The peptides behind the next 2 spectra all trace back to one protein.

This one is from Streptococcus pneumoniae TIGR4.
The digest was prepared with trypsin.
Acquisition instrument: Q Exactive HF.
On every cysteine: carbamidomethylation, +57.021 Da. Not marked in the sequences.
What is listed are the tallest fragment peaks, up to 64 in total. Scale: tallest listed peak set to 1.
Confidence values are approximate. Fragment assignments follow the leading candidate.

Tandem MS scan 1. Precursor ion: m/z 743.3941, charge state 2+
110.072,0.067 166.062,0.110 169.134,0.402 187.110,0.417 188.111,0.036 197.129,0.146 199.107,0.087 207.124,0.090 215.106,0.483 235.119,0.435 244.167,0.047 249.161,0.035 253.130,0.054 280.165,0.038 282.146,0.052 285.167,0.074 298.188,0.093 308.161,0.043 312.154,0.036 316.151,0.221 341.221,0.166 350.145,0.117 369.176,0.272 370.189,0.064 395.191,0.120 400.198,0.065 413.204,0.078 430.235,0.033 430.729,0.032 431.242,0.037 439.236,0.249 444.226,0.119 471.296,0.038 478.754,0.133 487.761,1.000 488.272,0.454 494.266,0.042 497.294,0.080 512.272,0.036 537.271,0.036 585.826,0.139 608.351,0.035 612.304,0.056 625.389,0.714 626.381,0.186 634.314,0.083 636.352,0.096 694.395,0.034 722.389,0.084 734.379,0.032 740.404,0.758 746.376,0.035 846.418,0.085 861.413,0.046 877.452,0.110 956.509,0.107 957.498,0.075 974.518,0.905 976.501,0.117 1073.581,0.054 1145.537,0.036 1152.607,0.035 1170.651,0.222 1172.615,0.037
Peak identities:
  244.167 y2
  341.221 y3
  625.389 y6
  740.404 y7
  877.452 y8
  439.236 y8 2+
  974.518 y9
  487.761 y9 2+
  1073.581 y10
  1170.651 y11
  585.826 y11 2+
  636.352 y12 2+
  215.106 b2
  316.151 b3
  413.204 b4
  512.272 b5
  746.376 b7
  861.413 b8
  608.351 y6-NH3
  430.729 y8-NH3 2+
  957.498 y9-NH3
  395.191 b4-H2O
  494.266 b5-H2O
  187.110 a2
  734.379 prec-H2O 2+
  169.134 internal PV-CO
  197.129 internal PV
  199.107 internal TP
  207.124 internal PH-CO
  235.119 internal PH
  285.167 internal GAR
  350.145 internal PHN[Deamidated]
  400.198 internal N[Deamidated]GAR
  431.242 internal PVPH
  110.072 imm(H)
What it could be:
  DVTPVPHN[Deamidated]GARPPK: 0.99

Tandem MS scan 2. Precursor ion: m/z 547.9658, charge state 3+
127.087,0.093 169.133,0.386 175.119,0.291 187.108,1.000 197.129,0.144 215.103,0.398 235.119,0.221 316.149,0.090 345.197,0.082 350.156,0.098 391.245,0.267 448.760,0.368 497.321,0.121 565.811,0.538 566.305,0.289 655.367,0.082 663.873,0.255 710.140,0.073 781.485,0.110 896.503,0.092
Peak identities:
  175.119 y1
  497.321 y4
  781.485 y7
  391.245 y7 2+
  896.503 y8
  448.760 y8 2+
  565.811 y10 2+
  663.873 y12 2+
  215.103 b2
  316.149 b3
  655.367 y12-NH3 2+
  187.108 a2
  169.133 internal PV-CO
  197.129 internal PV
  235.119 internal PH
What it could be:
  DVTPVPHN[Deamidated]GARPPKR: 0.98

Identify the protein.
Small ribosomal subunit protein uS11 (rpsK, P66359).

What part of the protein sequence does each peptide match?
DVTPVPHNGARPPK (110-123), DVTPVPHNGARPPKR (110-124).

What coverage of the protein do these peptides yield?
The peptides cover 15 of the 127 residues, i.e. 12%.